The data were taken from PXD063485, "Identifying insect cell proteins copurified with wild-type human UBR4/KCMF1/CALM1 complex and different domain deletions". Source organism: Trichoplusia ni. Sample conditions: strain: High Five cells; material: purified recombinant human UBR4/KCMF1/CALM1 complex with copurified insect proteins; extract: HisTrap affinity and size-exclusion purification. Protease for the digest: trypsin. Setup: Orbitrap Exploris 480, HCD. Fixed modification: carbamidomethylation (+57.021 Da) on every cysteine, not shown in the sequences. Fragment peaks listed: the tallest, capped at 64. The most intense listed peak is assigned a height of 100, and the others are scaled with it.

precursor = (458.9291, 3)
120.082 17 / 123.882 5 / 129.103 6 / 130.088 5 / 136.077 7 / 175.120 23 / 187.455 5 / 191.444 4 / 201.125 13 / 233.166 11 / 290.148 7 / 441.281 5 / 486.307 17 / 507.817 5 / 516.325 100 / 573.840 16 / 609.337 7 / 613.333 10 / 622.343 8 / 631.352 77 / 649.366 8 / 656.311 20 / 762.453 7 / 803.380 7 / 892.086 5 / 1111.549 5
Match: IDDIRLYPTIR
Conf.: high
Chemical formula: C62H103N17O18 | Explained intensity: 73% | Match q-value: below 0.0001 | Protein match: Probable splicing factor, arginine/serine-rich 7 (LOC113503821, A0A7E5WLV7) | Taxon: Trichoplusia ni | Precursor neutral mass: 1373.765 Da | Residues the ladder does not order: I4-R5, P8-I10
Fragment annotation:
* 516.325 = y8++
* 631.352 = y10++
* 175.120 = y1
* 486.307 = y4
* 573.840 = y9++
* 201.125 = a2
* 613.333 = b5
* 622.343 = y10-H2O++
* 649.366 = y5
* 136.077 = Imm-Y
* 762.453 = y6
* 507.817 = y8-NH3++